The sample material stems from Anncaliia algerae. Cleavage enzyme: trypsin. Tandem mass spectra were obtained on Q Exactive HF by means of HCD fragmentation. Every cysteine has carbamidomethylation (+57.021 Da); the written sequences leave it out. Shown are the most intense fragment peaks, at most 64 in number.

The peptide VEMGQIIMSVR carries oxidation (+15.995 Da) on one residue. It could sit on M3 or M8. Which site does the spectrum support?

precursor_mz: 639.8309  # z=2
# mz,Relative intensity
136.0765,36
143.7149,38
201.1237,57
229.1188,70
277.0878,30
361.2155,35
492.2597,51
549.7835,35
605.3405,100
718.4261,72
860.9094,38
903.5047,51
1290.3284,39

Agreement with y5 at 605.3405, y6 at 718.4261 and y8 at 903.5047 is found for M3 but not for M8. Assigned site M3: VEM[Oxidation]GQIIMSVR.

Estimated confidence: 0.99
Annotation: a2 201.12, b2 229.12, y3 361.22, y4 492.26, y5 605.34, y6 718.43, y8 903.50